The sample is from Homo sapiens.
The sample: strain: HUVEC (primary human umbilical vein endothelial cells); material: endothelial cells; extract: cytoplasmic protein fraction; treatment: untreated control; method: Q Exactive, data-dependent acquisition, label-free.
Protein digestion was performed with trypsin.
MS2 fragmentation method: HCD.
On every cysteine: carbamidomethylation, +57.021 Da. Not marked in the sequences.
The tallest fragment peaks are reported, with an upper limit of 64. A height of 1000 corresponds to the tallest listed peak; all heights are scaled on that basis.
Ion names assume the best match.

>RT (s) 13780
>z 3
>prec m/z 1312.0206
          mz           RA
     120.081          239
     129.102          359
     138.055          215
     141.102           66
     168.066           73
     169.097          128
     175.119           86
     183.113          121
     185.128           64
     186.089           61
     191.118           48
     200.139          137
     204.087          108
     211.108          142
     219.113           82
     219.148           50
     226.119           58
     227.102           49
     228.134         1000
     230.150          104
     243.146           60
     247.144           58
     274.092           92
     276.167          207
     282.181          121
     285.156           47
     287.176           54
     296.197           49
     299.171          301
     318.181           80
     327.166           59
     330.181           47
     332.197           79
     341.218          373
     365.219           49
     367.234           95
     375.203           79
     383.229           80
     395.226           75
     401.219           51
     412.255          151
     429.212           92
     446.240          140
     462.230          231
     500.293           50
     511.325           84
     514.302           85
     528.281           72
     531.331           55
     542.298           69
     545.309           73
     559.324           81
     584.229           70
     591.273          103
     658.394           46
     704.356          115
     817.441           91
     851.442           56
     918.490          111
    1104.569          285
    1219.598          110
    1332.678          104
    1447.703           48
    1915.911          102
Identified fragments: 175.119 is y1 | 276.167 is y2 | 462.230 is y4 | 591.273 is y5 | 704.356 is y6 | 817.441 is y7 | 918.490 is y8 | 1104.569 is y9 | 1219.598 is y10 | 1332.678 is y11 | 1447.703 is y12 | 1915.911 is y16 | 228.134 is b2 | 341.218 is b3 | 412.255 is b4 | 559.324 is b5 | 658.394 is b6 | 211.108 is b2-NH3 | 395.226 is b4-NH3 | 542.298 is b5-NH3 | 200.139 is a2 | 531.331 is a5 | 141.102 is int PA-CO | 169.097 is int PA | 185.128 is int LA | 186.089 is int AN | 191.118 is int AF-CO | 219.113 is int AF | 219.148 is int FV-CO | 227.102 is int PE | 230.150 is int TK | 243.146 is int NK | 247.144 is int FV | 282.181 is int PAL | 285.156 is int VAN | 299.171 is int NLA | 318.181 is int AFV | 332.197 is int LAF | 375.203 is int NLF | 383.229 is int PALT | 401.219 is int WTL | 446.240 is int NLAF | 511.325 is int PALTK | 514.302 is int WTLL | 584.229 is int PENQD | 120.081 is imm. F
Peptide call: LNLAFVANLFNKYPALTKPENQDIDWTLLEGETR
How sure: high
Modifications: none
Elemental formula: C180H277N45O54
Monoisotopic mass: 3933.0313 Da
Protein: Plastin-3 (PLS3, P13797)
Location: 365-398
Organism: Homo sapiens
Precursor neutral mass: 3933.040 Da
Order not fixed by the main ion series: L1-N2, A7-K18, P19-Q22, G31-E32